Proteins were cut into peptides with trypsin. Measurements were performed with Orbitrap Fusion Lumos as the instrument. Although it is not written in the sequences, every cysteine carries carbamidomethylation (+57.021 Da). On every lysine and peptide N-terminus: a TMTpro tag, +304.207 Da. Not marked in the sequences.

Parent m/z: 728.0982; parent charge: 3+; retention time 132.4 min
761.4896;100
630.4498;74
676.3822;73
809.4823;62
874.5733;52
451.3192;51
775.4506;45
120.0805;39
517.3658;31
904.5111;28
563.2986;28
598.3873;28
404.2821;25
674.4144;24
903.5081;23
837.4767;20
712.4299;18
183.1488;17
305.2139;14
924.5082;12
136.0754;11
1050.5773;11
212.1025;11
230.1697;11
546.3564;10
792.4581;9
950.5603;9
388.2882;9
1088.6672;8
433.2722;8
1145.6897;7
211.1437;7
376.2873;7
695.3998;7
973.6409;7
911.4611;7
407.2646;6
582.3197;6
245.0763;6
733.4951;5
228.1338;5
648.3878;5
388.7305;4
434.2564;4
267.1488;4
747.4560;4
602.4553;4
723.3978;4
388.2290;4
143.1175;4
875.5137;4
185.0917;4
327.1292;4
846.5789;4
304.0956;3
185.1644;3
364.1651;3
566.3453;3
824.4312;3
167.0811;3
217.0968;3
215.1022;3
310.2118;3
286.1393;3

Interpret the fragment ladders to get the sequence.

The 3+ precursor at m/z 728.0982 corresponds to a neutral mass of 2181.273 Da.

We read the y series from the C-terminus, starting from water plus a proton (19.018):
y1 451.3192: +432.3014 = K(+304.21)
y2 598.3873: +147.0681 = F
y3 712.4299: +114.0426 = N
y4 809.4823: +97.0524 = P
y5 924.5082: +115.0259 = D
The gap from the last y ion to the whole peptide (MH+) is 1257.77, which corresponds to a gap, not read here

The b series goes from the N-terminus, and its starting value is a proton (1.007):
b1 404.2821: +403.2748 = V with the terminal +304.21
b2 517.3658: +113.0837 = L/I
b3 630.4498: +113.0840 = L/I
b4 761.4896: +131.0398 = M
b5 874.5733: +113.0837 = L/I
b6 973.6409: +99.0676 = V
b7 1088.6672: +115.0263 = D
b8 1145.6897: +57.0225 = G

Across the two ladders, b 1145.6897 to the complement of y 924.5082: 113.09 = L/I

So the match is VLLMLVDGIDPNFK, and its mass works out to 2181.273 Da. Telling L from I takes more than these masses.

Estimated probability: 0.99
Annotated peaks:
120.0805: immonium F
212.1025: int(PN)
215.1022: int(VD)
286.1393: int(DGI)
305.2139: whole tag
327.1292: int(DPN)
376.2873: a1
404.2821: b1
451.3192: y1
517.3658: b2
598.3873: y2
602.4553: a3
630.4498: b3
695.3998: y3-NH3
712.4299: y3
733.4951: a4
761.4896: b4
792.4581: y4-NH3
809.4823: y4
846.5789: a5
874.5733: b5
924.5082: y5
973.6409: b6
1088.6672: b7
1145.6897: b8